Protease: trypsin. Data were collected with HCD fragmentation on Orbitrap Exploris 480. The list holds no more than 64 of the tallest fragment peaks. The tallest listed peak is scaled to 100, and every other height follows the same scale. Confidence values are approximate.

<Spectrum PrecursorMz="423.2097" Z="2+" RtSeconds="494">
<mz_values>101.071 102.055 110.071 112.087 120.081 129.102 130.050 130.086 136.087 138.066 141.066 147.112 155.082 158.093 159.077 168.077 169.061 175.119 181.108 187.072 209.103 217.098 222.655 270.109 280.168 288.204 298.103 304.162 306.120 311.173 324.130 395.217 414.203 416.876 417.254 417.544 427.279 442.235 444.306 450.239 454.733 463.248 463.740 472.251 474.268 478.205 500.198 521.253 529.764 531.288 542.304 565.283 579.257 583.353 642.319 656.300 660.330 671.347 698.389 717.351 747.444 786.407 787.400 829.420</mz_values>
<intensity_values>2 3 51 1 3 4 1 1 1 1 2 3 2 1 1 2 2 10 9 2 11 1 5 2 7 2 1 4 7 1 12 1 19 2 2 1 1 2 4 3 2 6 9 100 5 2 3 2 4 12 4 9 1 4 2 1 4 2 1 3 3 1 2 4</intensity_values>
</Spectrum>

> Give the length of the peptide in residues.
Residues: 8.

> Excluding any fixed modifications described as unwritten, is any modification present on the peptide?
Nope.

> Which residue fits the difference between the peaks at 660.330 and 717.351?
Observed difference: 57.021. Matching residue: glycine (G). Residue mass: 57.021.

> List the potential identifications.
QGEGGIER, 0.99

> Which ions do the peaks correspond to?
101.071: a1, 102.055: E immonium, 112.087: R-NH3 immonium, 158.093: a2, 168.077: b2-H2O, 169.061: b2-NH3, 175.119: y1, 298.103: b3-NH3, 304.162: y2, 414.203: p-H2O++, 474.268: y4, 531.288: y5, 642.319: y6-H2O, 660.330: y6, 717.351: y7

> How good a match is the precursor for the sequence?
The theoretical value, m/z 423.2092, yields a relative error of +1.1 ppm.

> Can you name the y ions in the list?
y1, y2, y4, y5, y6 and y7.

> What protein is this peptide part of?
Phosphate transporter (Amuc_1634, B2UM10), residues 353 to 360.

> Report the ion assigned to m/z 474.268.
The peak at m/z 474.268 is y4: the last 4 residues (GIER), charge 1+.